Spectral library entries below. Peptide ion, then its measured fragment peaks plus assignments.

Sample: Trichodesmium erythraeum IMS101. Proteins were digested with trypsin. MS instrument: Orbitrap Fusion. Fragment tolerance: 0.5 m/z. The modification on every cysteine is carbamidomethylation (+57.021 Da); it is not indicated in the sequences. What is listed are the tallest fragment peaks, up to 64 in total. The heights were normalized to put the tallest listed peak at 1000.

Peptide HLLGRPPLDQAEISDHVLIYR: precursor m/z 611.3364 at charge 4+
564.4 = 1000 y4,
223.3 = 519 a2,
663.5 = 478 y5,
251.3 = 448 b2,
664.4 = 436,
565.4 = 395,
1002.6 = 324 y8,
731.8 = 292 y19+++,
800.5 = 276 y6,
822.4 = 244 b15++,
664.9 = 233,
732.1 = 232,
821.9 = 223,
769.3 = 207 y20+++,
1003.6 = 207 y8 isotope,
1077.6 = 206,
749.5 = 197,
451.4 = 184 y3,
665.4 = 181,
801.5 = 167 y6 isotope,
822.9 = 163,
599.9 = 139 b11++,
400.8 = 138 y6++,
1078.6 = 137,
731.4 = 135,
769.8 = 132,
1392.7 = 130,
915.5 = 129 y7,
175.2 = 129 y1,
1115.6 = 127 y9,
600.4 = 122,
564.9 = 121,
346.4 = 117 b3-H2O,
1190.6 = 116,
594.0 = 116,
1393.7 = 115,
765.4 = 112,
750.5 = 111,
862.6 = 107,
1116.6 = 104 y9 isotope,
338.3 = 101 y2,
607.3 = 99 precursor-H2O++++,
1191.6 = 96,
594.4 = 96,
585.0 = 93,
751.4 = 86,
321.3 = 86 y2-NH3,
916.5 = 85 y7 isotope,
500.3 = 81 b9++,
594.8 = 81,
813.4 = 80,
401.3 = 80,
178.3 = 79,
721.4 = 79 b13++,
252.3 = 78,
863.5 = 77,
765.9 = 77,
764.4 = 76 b14++,
732.5 = 76,
725.7 = 74,
440.3 = 73,
224.3 = 72,
1004.5 = 72,
934.0 = 71 y16++
Match probability: 99%

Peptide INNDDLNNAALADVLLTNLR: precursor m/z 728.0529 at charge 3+
616.4 = 1000 y5,
1169.7 = 962,
503.2 = 831 y4,
943.5 = 753 y8,
1014.6 = 648 y9,
1015.5 = 634,
341.2 = 573,
944.5 = 573 y8 isotope,
730.4 = 564,
617.4 = 536 y5 isotope,
862.4 = 533,
1170.6 = 512,
828.5 = 481 y7,
216.2 = 460,
985.6 = 449,
457.1 = 414 b4,
493.3 = 382,
171.2 = 350,
829.5 = 342,
1128.7 = 313,
480.3 = 309,
327.2 = 296,
157.1 = 288 y1-H2O,
863.4 = 282,
913.3 = 265 b8,
293.2 = 258,
572.2 = 251 b5,
1127.6 = 247 y10,
185.1 = 247,
342.2 = 239,
1240.7 = 236,
731.5 = 234,
300.2 = 233,
199.2 = 230,
914.4 = 229,
1055.4 = 228 b10,
504.3 = 227 y4 isotope,
1038.4 = 226 b10-NH3,
799.4 = 222 b7,
214.2 = 220,
175.1 = 218 y1,
1199.7 = 217,
685.3 = 211 b6,
1039.4 = 210,
1072.6 = 206,
896.3 = 204 b8-NH3,
435.2 = 202,
402.2 = 201 y3,
1230.7 = 198,
986.5 = 197,
228.1 = 192 b2,
287.2 = 188,
599.3 = 187 y5-NH3,
528.3 = 186 b10++,
229.1 = 186,
661.4 = 184,
1016.6 = 183,
492.7 = 182,
493.8 = 180,
686.3 = 173,
767.3 = 173,
201.2 = 172,
459.3 = 171,
470.2 = 169
Match probability: 99%

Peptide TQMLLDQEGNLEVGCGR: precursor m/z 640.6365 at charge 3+
548.2 = 1000 y5,
449.1 = 798 y4,
677.3 = 600 y6,
781.3 = 573,
780.3 = 539 y14++,
230.1 = 517 b2,
651.3 = 351,
549.2 = 329 y5 isotope,
678.3 = 328 y6 isotope,
361.1 = 289 b3,
652.3 = 255,
175.1 = 249 y1,
863.4 = 243,
560.3 = 223,
791.4 = 207,
214.1 = 201 y2-H2O,
782.4 = 194,
790.3 = 191 y7,
725.2 = 186,
564.2 = 185,
864.4 = 176,
177.1 = 174,
425.1 = 172,
565.3 = 171,
474.2 = 168 b4,
417.1 = 167,
889.4 = 164,
450.1 = 163 y4 isotope,
587.3 = 162 b5,
1011.4 = 158,
303.2 = 153,
659.3 = 153 y6-H2O,
244.2 = 152,
215.1 = 152,
961.4 = 151 y9,
848.4 = 150,
424.2 = 150,
561.4 = 146,
136.1 = 143,
550.2 = 143,
688.4 = 143,
838.4 = 141,
653.3 = 138,
398.2 = 137,
258.1 = 137,
962.4 = 136,
726.3 = 136,
506.2 = 135,
232.2 = 135 y2,
910.4 = 134,
600.3 = 132,
610.3 = 132 y11++,
890.5 = 132,
205.1 = 129,
1039.5 = 125,
1038.5 = 124,
231.1 = 119,
240.1 = 119,
432.2 = 117 y4-NH3,
286.1 = 117,
904.5 = 117 y8,
927.4 = 117,
352.2 = 116,
245.2 = 116
Match probability: 99%

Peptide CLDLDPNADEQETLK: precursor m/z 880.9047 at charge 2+
246.1 = 1000 a2,
1144.5 = 840 y10,
389.2 = 821 b3,
1145.6 = 715,
274.2 = 262 b2,
1146.6 = 207,
655.1 = 198,
229.1 = 181,
390.2 = 158 b3 isotope,
1260.5 = 145,
201.1 = 145,
283.2 = 144,
795.5 = 143,
828.7 = 141,
1259.4 = 134,
372.1 = 132 b3-NH3,
818.5 = 129,
247.0 = 122,
183.1 = 121,
527.1 = 121,
398.1 = 115,
502.2 = 114 b4,
573.2 = 114 y10++,
618.4 = 105 y5,
275.1 = 104,
862.4 = 103 y7,
909.5 = 101,
147.2 = 99 y1,
344.1 = 95 y3-NH3,
1127.5 = 92 y10-NH3,
642.3 = 87,
617.3 = 84 b5,
758.3 = 83,
1126.6 = 82 y10-H2O,
698.3 = 81,
1145.0 = 79,
490.2 = 78 y4,
619.4 = 77,
599.2 = 76 b5-H2O,
161.0 = 75,
1047.4 = 74 y9,
747.4 = 71 y6,
982.4 = 70,
656.2 = 70,
748.3 = 69,
770.2 = 68,
1047.8 = 67,
867.4 = 67,
361.2 = 67,
851.3 = 67,
779.9 = 65,
510.2 = 65,
673.2 = 65,
638.4 = 64,
1373.6 = 64,
907.0 = 63,
457.2 = 63,
257.1 = 63 b2-NH3,
155.1 = 62,
757.3 = 62,
1487.7 = 61 y13,
639.1 = 59,
332.2 = 58,
1051.5 = 58
Match probability: 99%